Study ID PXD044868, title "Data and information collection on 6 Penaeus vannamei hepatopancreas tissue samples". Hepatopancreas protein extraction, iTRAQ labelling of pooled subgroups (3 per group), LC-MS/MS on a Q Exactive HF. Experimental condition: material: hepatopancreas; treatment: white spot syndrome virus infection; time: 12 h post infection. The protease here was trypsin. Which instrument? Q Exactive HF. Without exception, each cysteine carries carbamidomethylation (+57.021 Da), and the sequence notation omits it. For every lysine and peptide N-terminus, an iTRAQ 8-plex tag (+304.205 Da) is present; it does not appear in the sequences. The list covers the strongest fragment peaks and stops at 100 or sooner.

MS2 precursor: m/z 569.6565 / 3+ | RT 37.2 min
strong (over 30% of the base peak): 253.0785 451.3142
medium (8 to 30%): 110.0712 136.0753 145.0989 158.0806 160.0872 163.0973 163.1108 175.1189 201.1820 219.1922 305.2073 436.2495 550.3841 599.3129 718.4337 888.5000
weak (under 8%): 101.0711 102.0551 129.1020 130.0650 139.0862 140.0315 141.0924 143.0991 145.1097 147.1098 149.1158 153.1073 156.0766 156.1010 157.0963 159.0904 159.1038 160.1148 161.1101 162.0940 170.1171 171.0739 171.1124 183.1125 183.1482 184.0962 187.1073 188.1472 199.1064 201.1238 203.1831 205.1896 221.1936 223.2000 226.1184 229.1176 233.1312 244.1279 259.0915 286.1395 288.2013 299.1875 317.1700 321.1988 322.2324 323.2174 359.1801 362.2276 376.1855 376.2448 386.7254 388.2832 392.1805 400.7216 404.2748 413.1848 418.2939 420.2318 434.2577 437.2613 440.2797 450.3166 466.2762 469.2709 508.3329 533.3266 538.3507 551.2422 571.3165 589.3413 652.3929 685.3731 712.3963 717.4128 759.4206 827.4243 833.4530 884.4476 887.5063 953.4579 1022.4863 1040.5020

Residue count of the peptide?
Number of residues: 10.

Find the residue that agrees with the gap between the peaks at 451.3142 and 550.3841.
A residue mass of 99.0684, that of valine (V), matches the observed gap of 99.0699.

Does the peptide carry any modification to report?
None.

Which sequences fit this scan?
MYLDGSSVVK
Reliability: 99%

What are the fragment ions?
y1 (451.3142), y2 (550.3841), b1 (436.2495), b2 (599.3129), b3 (712.3963), b4 (827.4243), b5 (884.4476), b6-H2O (953.4579), b7-H2O (1040.5020), a2 (571.3165), imm Y (136.0753)

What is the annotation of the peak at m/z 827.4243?
That's b4 at m/z 827.4243, in other words the first 4 residues (MYLD), charge 1+.

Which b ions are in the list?
b1, b2, b3, b4 and b5.

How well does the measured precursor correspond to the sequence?
Since the calculated m/z is 569.6584, the error works out to -3.4 ppm.